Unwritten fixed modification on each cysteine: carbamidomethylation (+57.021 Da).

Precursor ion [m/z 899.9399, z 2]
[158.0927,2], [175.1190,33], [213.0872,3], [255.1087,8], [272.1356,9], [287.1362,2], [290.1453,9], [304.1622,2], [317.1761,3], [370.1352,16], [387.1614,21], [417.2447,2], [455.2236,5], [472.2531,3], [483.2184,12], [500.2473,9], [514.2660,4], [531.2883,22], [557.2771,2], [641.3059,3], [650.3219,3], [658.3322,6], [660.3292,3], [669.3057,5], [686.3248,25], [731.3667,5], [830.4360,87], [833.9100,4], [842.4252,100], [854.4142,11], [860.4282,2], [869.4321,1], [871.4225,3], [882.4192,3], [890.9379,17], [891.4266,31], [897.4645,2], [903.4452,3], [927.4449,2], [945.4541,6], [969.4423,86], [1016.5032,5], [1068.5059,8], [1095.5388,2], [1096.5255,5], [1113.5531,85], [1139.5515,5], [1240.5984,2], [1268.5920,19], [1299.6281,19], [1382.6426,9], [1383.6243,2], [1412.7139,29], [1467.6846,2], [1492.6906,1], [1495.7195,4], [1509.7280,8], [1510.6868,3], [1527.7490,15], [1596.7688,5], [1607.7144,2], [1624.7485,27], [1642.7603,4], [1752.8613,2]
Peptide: DRDLWPADVAENLER (prob. 0.99)
Chemical formula: C77H119N23O27 | Mass error: +0.4 ppm | Bond coverage: 14 of 14 | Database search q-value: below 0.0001 | From protein: CCHC-type domain-containing protein (SMACR_05545, A0A8S8ZXH3) | Taxon: Sordaria macrospora
Assigned peaks:
175.12 → y1
304.16 → y2
417.24 → y3
531.29 → y4
660.33 → y5
731.37 → y6
830.44 → y7
945.45 → y8
1016.50 → y9
1113.55 → y10
557.28 → y10^2+
1299.63 → y11
650.32 → y11^2+
1412.71 → y12
1527.75 → y13
842.43 → y14^2+
272.14 → b2
387.16 → b3
500.25 → b4
686.32 → b5
854.41 → b7
969.44 → b8
1068.51 → b9
1139.55 → b10
1268.59 → b11
1382.64 → b12
1495.72 → b13
1624.75 → b14
158.09 → y1-NH3
287.14 → y2-NH3
514.27 → y4-NH3
927.44 → y8-H2O
1095.54 → y10-H2O
1096.53 → y10-NH3
641.31 → y11-H2O^2+
1509.73 → y13-H2O
833.91 → y14-NH3^2+
255.11 → b2-NH3
370.14 → b3-NH3
483.22 → b4-NH3
669.31 → b5-NH3
1607.71 → b14-NH3
472.25 → a4
658.33 → a5
1240.60 → a11
1596.77 → a14
890.94 → parent-H2O^2+
891.43 → parent-NH3^2+

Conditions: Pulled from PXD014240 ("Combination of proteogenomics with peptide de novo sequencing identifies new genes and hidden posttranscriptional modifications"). The material is from Sordaria macrospora. Conditions of this sample: strain: R19027 (wild type); genotype: wild type; genome: PRJNA391581; material: mycelium; time: 7 days; medium: BMM liquid medium; method: trypsin digestion, pH 8. Digestion was done with trypsin.